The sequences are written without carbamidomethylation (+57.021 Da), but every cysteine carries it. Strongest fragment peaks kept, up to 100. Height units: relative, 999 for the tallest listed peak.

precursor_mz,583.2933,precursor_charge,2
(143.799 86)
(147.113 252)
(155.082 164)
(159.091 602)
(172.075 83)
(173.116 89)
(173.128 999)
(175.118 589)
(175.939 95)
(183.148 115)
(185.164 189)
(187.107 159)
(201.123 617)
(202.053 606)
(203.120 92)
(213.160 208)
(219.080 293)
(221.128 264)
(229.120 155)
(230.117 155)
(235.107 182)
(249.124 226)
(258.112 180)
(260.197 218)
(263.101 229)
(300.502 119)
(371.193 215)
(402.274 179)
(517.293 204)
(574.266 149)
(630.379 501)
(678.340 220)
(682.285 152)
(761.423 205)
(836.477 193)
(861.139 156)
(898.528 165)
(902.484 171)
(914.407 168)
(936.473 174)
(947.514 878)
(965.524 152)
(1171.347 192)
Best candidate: AM(ox)WMIDAALK (99%)
PTMs: oxidation on M2; Formula: C52H84N12O14S2; Calculated monoisotopic mass: 1164.5671 Da; Mass error: +4.2 ppm; Share of listed intensity explained: 34%; Bond coverage: 7 of 9; Protein match: Adventurous gliding motility protein U (B9G79_11430, A0A1Z3N9J3); Species: Bdellovibrio bacteriovorus; Precursor neutral mass: 1164.572 Da; Residues whose order the peaks leave open: A1-M2
Explained peaks: 147.113 (y_1), 260.197 (y_2), 402.274 (y_4), 517.293 (y_5), 630.379 (y_6), 761.423 (y_7), 947.514 (y_8), 219.080 (b_2), 155.082 (b_2-CH4SO), 371.193 (internal IDAA), 159.091 (imm W)

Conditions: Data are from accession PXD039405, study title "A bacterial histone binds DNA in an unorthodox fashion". Sample conditions: organism: Bdellovibrio bacteriovorus; material: cells; extract: whole cell extract; method: Q Exactive, HCD, 120 min gradient. Cleaved with trypsin. Ion dissociation was performed by HCD.